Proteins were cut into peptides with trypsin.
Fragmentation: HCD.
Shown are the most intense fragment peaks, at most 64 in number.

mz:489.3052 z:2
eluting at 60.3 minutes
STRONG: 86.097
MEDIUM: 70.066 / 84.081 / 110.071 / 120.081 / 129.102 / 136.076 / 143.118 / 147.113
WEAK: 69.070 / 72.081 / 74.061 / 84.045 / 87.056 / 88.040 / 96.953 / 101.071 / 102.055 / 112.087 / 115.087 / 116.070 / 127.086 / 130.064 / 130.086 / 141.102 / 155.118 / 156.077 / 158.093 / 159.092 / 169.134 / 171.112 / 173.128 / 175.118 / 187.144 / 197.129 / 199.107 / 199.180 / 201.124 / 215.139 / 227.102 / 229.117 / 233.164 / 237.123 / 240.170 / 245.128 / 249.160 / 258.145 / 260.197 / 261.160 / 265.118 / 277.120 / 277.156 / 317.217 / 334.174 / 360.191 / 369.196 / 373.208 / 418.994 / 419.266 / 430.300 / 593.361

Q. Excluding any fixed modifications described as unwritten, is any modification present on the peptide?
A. No, none to report.

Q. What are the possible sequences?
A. GLLTYLGLK - 99%

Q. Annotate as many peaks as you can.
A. 74.061 is imm. T; 84.081 is imm. K-NH3; 86.097 is imm. L/I; 129.102 is y1-H2O; 130.086 is y1-NH3; 136.076 is imm. Y; 143.118 is a2; 147.113 is y1; 171.112 is b2; 187.144 is internal LT-CO; 197.129 is internal LT-H2O; 215.139 is internal LT; 237.123 is internal TY-CO; 249.160 is internal YL-CO; 260.197 is y2; 265.118 is internal TY; 277.156 is internal YL; 317.217 is y3; 334.174 is internal YLG; 430.300 is y4; 593.361 is y5

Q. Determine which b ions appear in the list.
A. b2.

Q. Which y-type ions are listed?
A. y1, y2, y3, y4 and y5.